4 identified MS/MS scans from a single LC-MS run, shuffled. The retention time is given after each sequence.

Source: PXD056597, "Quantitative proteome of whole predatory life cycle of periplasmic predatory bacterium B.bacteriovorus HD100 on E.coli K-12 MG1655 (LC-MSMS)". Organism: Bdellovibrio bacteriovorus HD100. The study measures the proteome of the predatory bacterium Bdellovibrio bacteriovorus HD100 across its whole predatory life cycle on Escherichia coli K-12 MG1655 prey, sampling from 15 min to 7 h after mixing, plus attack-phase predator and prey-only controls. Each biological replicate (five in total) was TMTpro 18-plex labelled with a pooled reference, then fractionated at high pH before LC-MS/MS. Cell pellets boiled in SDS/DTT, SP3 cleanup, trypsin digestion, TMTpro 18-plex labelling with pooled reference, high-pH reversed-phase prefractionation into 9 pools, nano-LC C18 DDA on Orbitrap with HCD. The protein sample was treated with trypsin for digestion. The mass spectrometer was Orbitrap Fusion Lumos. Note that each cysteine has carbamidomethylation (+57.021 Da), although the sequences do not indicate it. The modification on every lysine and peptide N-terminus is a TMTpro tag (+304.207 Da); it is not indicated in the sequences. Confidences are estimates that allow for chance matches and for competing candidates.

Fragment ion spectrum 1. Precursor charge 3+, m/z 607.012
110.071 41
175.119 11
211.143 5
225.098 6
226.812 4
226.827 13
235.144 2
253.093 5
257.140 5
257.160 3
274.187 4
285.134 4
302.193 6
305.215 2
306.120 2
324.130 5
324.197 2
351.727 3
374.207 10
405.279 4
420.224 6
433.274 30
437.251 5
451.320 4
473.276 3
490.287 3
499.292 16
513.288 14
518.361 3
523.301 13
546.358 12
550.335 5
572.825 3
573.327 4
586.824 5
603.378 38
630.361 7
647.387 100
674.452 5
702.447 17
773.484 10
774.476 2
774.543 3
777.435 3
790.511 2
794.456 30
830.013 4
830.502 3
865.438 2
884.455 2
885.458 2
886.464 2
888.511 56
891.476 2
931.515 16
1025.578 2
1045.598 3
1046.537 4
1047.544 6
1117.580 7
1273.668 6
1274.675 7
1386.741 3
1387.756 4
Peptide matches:
1. QIGVADHFPLYVR [0.99]
Ions assigned: 110.07: Imm-H, 175.12: y1, 211.14: PL internal, 225.10: DH-CO internal, 253.09: DH internal, 257.14: HF-CO internal, 257.16: y2-NH3, 274.19: y2, 285.13: HF internal, 305.22: tag ion, 324.13: ADH internal, 324.20: y5^2+, 374.21: PLY internal, 405.28: a1, 420.22: y3-NH3, 433.27: b1, 437.25: y3, 473.28: PLYV internal, 513.29: b7^2+, 518.36: a2, 546.36: b2, 550.34: y4, 586.82: b8^2+, 603.38: b3, 630.36: y5-NH3, 647.39: y5, 674.45: a4, 702.45: b4, 773.48: b5, 777.44: y6-NH3, 794.46: y6, 888.51: b6, 931.52: y7, 1025.58: b7, 1046.54: y8, 1047.54: y8 13C, 1117.58: y9, 1273.67: y11, 1274.68: y11 13C, 1386.74: y12, 1387.76: y12 13C
tR = 71.5 min

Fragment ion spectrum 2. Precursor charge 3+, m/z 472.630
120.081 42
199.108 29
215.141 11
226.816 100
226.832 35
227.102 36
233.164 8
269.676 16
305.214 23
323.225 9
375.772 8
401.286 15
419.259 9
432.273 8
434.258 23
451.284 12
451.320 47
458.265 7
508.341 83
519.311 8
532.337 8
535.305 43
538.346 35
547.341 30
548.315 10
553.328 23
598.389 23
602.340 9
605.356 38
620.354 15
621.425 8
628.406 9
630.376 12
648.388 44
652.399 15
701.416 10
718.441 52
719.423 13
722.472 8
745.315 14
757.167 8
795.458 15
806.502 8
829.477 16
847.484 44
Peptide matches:
1. ETIFIGK [0.99]
Ions assigned: 120.08: Imm-F, 305.21: tag ion, 434.26: b1, 451.32: y1, 508.34: y2, 535.31: b2, 621.43: y3, 630.38: b3-H2O, 648.39: b3, 795.46: b4
tR = 69.6 min

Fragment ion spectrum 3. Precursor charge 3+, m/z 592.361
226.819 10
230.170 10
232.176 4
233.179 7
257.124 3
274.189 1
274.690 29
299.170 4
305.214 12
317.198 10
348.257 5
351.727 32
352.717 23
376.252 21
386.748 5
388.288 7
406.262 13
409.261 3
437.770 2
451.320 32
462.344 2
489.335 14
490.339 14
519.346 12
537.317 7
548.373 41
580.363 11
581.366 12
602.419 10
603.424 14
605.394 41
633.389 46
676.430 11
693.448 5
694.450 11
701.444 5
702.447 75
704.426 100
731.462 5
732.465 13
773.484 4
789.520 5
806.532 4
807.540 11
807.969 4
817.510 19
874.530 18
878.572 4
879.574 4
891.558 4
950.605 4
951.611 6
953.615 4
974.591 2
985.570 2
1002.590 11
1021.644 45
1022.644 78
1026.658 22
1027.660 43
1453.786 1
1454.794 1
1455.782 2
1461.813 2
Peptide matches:
1. TINAIGQAPGPK [0.99]
Ions assigned: 257.12: GQA internal, 274.69: y2^2+, 299.17: INA internal, 305.21: tag ion, 351.73: y4^2+, 406.26: b1, 451.32: y1, 519.35: b2, 548.37: y2, 605.39: y3, 633.39: b3, 676.43: a4, 702.45: y4, 704.43: b4, 773.48: y5, 789.52: a5, 817.51: b5, 874.53: b6, 974.59: a7, 985.57: b7-NH3, 1002.59: b7
tR = 56.6 min

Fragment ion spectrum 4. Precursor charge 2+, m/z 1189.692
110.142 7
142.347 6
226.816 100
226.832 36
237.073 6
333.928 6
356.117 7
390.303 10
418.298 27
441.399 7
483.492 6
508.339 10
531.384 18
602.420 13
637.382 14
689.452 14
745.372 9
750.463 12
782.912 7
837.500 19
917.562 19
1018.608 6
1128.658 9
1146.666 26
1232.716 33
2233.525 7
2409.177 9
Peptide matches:
1. LIASLDTQPAQVSIEGK [0.99]
Ions assigned: 390.30: a1, 418.30: b1, 508.34: y2, 531.38: b2, 602.42: b3, 637.38: y3, 689.45: b4, 750.46: y4, 837.50: y5, 917.56: b6, 1018.61: b7, 1128.66: b8-H2O, 1146.67: b8, 1232.72: y9
tR = 80.0 min